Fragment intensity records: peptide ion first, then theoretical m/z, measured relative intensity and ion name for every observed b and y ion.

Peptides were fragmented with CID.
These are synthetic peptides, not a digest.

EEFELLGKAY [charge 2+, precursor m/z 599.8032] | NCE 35
1) 1069.556:1 (y9)
2) 1017.525:39 (b9)
3) 946.488:28 (b8)
4) 940.514:12 (y8)
5) 818.393:7 (b7)
6) 793.445:9 (y7)
7) 761.372:28 (b6)
8) 664.403:21 (y6)
9) 648.288:10 (b5)
10) 551.319:46 (y5)
11) 535.282:5 (y9^2)
12) 535.203:5 (b4)
13) 509.266:13 (b9^2)
14) 473.748:3 (b8^2)
15) 470.761:5 (y8^2)
16) 438.235:100 (y4)
17) 406.161:2 (b3)
18) 381.213:9 (y3)
19) 332.705:1 (y6^2)
20) 276.163:1 (y5^2)
21) 259.092:5 (b2)
22) 253.118:24 (y2)
23) 182.081:16 (y1)

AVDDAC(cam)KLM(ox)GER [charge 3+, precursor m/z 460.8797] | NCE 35
1) 980.465:1 (y8)
2) 909.428:1 (y7)
3) 873.413:1 (b8)
4) 760.329:1 (b7)
5) 749.397:1 (y6)
6) 655.297:1 (y11^2)
7) 632.234:1 (b6)
8) 621.302:1 (y5)
9) 605.763:100 (y10^2)
10) 548.250:9 (y9^2)
11) 510.728:1 (b9^2)
12) 508.218:1 (y4)
13) 490.736:4 (y8^2)
14) 472.204:1 (b5)
15) 455.218:3 (y7^2)
16) 437.210:2 (b8^2)
17) 401.167:1 (b4)
18) 380.668:1 (b7^2)
19) 375.202:1 (y6^2)
20) 361.183:1 (y3)
21) 311.155:1 (y5^2)
22) 304.162:1 (y2)
23) 286.140:2 (b3)
24) 254.613:1 (y4^2)
25) 181.095:1 (y3^2)
26) 175.119:1 (y1)
27) 171.113:7 (b2)

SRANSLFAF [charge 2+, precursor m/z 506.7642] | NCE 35
1) 847.442:100 (b8)
2) 776.405:81 (b7)
3) 769.388:3 (y7)
4) 698.351:1 (y6)
5) 629.337:36 (b6)
6) 584.308:2 (y5)
7) 516.253:3 (b5)
8) 463.248:1 (y8^2)
9) 429.220:4 (b4)
10) 424.225:93 (b8^2)
11) 388.706:10 (b7^2)
12) 384.192:24 (y3)
13) 315.178:1 (b3)
14) 315.172:1 (b6^2)
15) 244.140:2 (b2)
16) 237.123:44 (y2)
17) 166.086:44 (y1)

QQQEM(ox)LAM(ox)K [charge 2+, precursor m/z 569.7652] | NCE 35
1) 1010.465:17 (y8)
2) 992.418:49 (b8)
3) 882.406:47 (y7)
4) 845.382:12 (b7)
5) 774.345:7 (b6)
6) 754.347:97 (y6)
7) 661.261:23 (b5)
8) 625.305:73 (y5)
9) 514.226:10 (b4)
10) 505.736:27 (y8^2)
11) 478.269:89 (y4)
12) 441.707:71 (y7^2)
13) 385.183:6 (b3)
14) 365.185:100 (y3)
15) 313.156:3 (y5^2)
16) 294.148:63 (y2)
17) 257.124:14 (b2)
18) 239.638:8 (y4^2)

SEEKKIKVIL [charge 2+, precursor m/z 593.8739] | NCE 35
1) 1055.646:1 (b9)
2) 970.666:1 (y8)
3) 942.562:10 (b8)
4) 843.493:4 (b7)
5) 841.623:4 (y7)
6) 715.398:6 (b6)
7) 713.528:6 (y6)
8) 602.314:2 (b5)
9) 585.433:11 (y5)
10) 550.358:1 (y9^2)
11) 528.327:100 (b9^2)
12) 485.837:11 (y8^2)
13) 474.219:1 (b4)
14) 472.349:12 (y4)
15) 471.785:12 (b8^2)
16) 422.250:4 (b7^2)
17) 421.315:2 (y7^2)
18) 358.203:1 (b6^2)
19) 357.268:1 (y6^2)
20) 346.124:3 (b3)
21) 344.254:1 (y3)
22) 293.220:1 (y5^2)
23) 245.186:5 (y2)
24) 217.082:4 (b2)

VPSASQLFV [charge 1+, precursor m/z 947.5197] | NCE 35
1) 848.451:16 (y8)
2) 830.441:100 (b8)
3) 751.398:1 (y7)
4) 683.372:75 (b7)
5) 664.366:2 (y6)
6) 593.329:2 (y5)
7) 570.288:21 (b6)
8) 506.297:2 (y4)
9) 442.230:4 (b5)
10) 378.239:1 (y3)
11) 355.198:2 (b4)
12) 284.160:1 (b3)
13) 265.155:1 (y2)

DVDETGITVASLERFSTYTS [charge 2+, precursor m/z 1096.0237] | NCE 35
1) 1984.950:2 (b18)
2) 1861.918:1 (y17)
3) 1821.886:23 (b17)
4) 1732.875:5 (y16)
5) 1720.839:26 (b16)
6) 1633.807:33 (b15)
7) 1631.828:9 (y15)
8) 1574.806:3 (y14)
9) 1486.738:33 (b14)
10) 1461.722:34 (y13)
11) 1360.674:14 (y12)
12) 1330.637:10 (b13)
13) 1261.606:47 (y11)
14) 1201.595:10 (b12)
15) 1190.569:43 (y10)
16) 1103.537:10 (y9)
17) 1088.511:1 (b11)
18) 1043.502:100 (b19^2)
19) 1038.510:16 (y19^2)
20) 1001.479:18 (b10)
21) 992.979:77 (b18^2)
22) 990.453:65 (y8)
23) 931.463:10 (y17^2)
24) 930.441:16 (b9)
25) 911.447:9 (b17^2)
26) 866.941:7 (y16^2)
27) 861.410:30 (y7)
28) 860.923:12 (b16^2)
29) 831.373:11 (b8)
30) 817.407:14 (b15^2)
31) 816.417:5 (y15^2)
32) 743.873:6 (b14^2)
33) 731.365:4 (y13^2)
34) 730.325:17 (b7)
35) 705.309:13 (y6)
36) 631.307:4 (y11^2)
37) 617.241:4 (b6)
38) 560.220:8 (b5)
39) 558.241:6 (y5)
40) 471.209:4 (y4)
41) 459.172:4 (b4)
42) 370.161:5 (y3)
43) 330.130:1 (b3)

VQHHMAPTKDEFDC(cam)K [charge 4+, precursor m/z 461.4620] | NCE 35
1) 1210.541:1 (y10)
2) 1139.504:1 (y9)
3) 1042.451:1 (y8)
4) 1030.525:1 (b9)
5) 941.403:1 (y7)
6) 902.430:1 (b8)
7) 813.308:3 (y6)
8) 808.353:1 (y13^2)
9) 801.382:1 (b7)
10) 768.849:2 (b13^2)
11) 739.824:5 (y12^2)
12) 711.335:2 (b12^2)
13) 704.330:5 (b6)
14) 698.281:2 (y5)
15) 671.294:8 (y11^2)
16) 637.801:1 (b11^2)
17) 633.293:3 (b5)
18) 605.774:19 (y10^2)
19) 581.924:8 (y14^3)
20) 573.280:2 (b10^2)
21) 570.255:69 (y9^2)
22) 569.239:7 (y4)
23) 539.238:100 (y13^3)
24) 521.729:2 (y8^2)
25) 515.766:1 (b9^2)
26) 512.901:56 (b13^3)
27) 502.252:6 (b4)
28) 493.552:10 (y12^3)
29) 474.559:2 (b12^3)
30) 471.205:1 (y7^2)
31) 451.719:3 (b8^2)
32) 447.865:5 (y11^3)
33) 425.536:4 (b11^3)
34) 422.170:3 (y3)
35) 407.158:1 (y6^2)
36) 404.185:2 (y10^3)
37) 401.195:1 (b7^2)
38) 382.522:6 (b10^3)
39) 380.506:8 (y9^3)
40) 365.193:3 (b3)
41) 352.668:35 (b6^2)
42) 349.644:1 (y5^2)
43) 348.155:1 (y8^3)
44) 344.180:2 (b9^3)
45) 317.150:9 (b5^2)
46) 307.143:35 (y2)
47) 301.482:1 (b8^3)
48) 285.123:1 (y4^2)
49) 267.799:1 (b7^3)
50) 251.630:1 (b4^2)
51) 235.448:1 (b6^3)
52) 228.134:7 (b2)
53) 183.100:1 (b3^2)
54) 147.113:1 (y1)

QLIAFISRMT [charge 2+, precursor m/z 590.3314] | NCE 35
1) 1060.597:5 (b9)
2) 1051.597:1 (y9)
3) 938.513:15 (y8)
4) 929.557:12 (b8)
5) 825.429:27 (y7)
6) 773.456:3 (b7)
7) 754.392:22 (y6)
8) 686.424:7 (b6)
9) 607.323:22 (y5)
10) 573.340:67 (b5)
11) 530.802:100 (b9^2)
12) 526.302:5 (y9^2)
13) 494.239:31 (y4)
14) 469.760:4 (y8^2)
15) 465.282:31 (b8^2)
16) 426.271:5 (b4)
17) 413.218:2 (y7^2)
18) 407.207:9 (y3)
19) 355.234:11 (b3)
20) 304.165:2 (y5^2)
21) 251.106:5 (y2)
22) 242.150:5 (b2)

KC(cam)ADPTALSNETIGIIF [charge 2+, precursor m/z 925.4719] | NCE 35
1) 1721.841:1 (y16)
2) 1684.857:1 (b16)
3) 1571.773:10 (b15)
4) 1561.811:1 (y15)
5) 1490.774:1 (y14)
6) 1458.689:3 (b14)
7) 1401.668:17 (b13)
8) 1375.747:6 (y13)
9) 1288.584:5 (b12)
10) 1278.694:1 (y12)
11) 1187.536:4 (b11)
12) 1177.646:2 (y11)
13) 1106.609:4 (y10)
14) 1058.494:2 (b10)
15) 993.525:5 (y9)
16) 944.451:5 (b9)
17) 906.493:3 (y8)
18) 857.419:22 (b8)
19) 842.932:97 (b16^2)
20) 792.450:2 (y7)
21) 786.390:100 (b15^2)
22) 744.334:12 (b7)
23) 729.848:16 (b14^2)
24) 701.338:4 (b13^2)
25) 673.297:6 (b6)
26) 663.408:3 (y6)
27) 644.796:1 (b12^2)
28) 594.272:1 (b11^2)
29) 572.250:1 (b5)
30) 562.360:2 (y5)
31) 475.197:9 (b4)
32) 449.276:2 (y4)
33) 429.213:1 (b8^2)
34) 392.254:1 (y3)
35) 360.170:2 (b3)
36) 289.133:1 (b2)
37) 279.170:3 (y2)

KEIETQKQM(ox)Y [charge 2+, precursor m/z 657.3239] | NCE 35
1) 1185.546:69 (y9)
2) 1056.503:66 (y8)
3) 985.531:26 (b8)
4) 943.419:61 (y7)
5) 857.473:69 (b7)
6) 814.376:82 (y6)
7) 729.378:33 (b6)
8) 713.329:26 (y5)
9) 601.319:20 (b5)
10) 585.270:48 (y4)
11) 566.787:100 (b9^2)
12) 500.271:44 (b4)
13) 493.269:12 (b8^2)
14) 457.175:14 (y3)
15) 371.229:23 (b3)
16) 329.117:29 (y2)
17) 258.145:20 (b2)

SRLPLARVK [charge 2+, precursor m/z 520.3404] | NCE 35
1) 893.568:15 (b8)
2) 796.540:54 (y7)
3) 794.500:3 (b7)
4) 683.456:68 (y6)
5) 638.398:17 (b6)
6) 586.404:6 (y5)
7) 567.361:10 (b5)
8) 476.824:9 (y8^2)
9) 473.319:8 (y4)
10) 454.277:4 (b4)
11) 447.288:23 (b8^2)
12) 402.282:6 (y3)
13) 397.753:100 (b7^2)
14) 357.224:16 (b3)
15) 342.232:8 (y6^2)
16) 319.703:2 (b6^2)
17) 284.184:1 (b5^2)
18) 246.181:4 (y2)
19) 244.140:38 (b2)
20) 237.163:1 (y4^2)
21) 147.113:1 (y1)

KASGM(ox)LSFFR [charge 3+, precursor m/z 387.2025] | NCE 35
1) 838.413:1 (b8)
2) 691.344:3 (b7)
3) 669.372:8 (y5)
4) 604.312:13 (b6)
5) 556.288:30 (y4)
6) 516.253:4 (y9^2)
7) 493.244:5 (b9^2)
8) 491.228:25 (b5)
9) 480.734:1 (y8^2)
10) 469.256:76 (y3)
11) 437.218:1 (y7^2)
12) 419.710:4 (b8^2)
13) 346.176:100 (b7^2)
14) 344.193:5 (b4)
15) 335.190:9 (y5^2)
16) 322.187:17 (y2)
17) 302.660:12 (b6^2)
18) 287.171:1 (b3)
19) 278.648:18 (y4^2)
20) 246.118:13 (b5^2)
21) 235.132:8 (y3^2)
22) 200.139:5 (b2)
23) 175.119:3 (y1)
24) 161.597:1 (y2^2)
25) 144.089:1 (b3^2)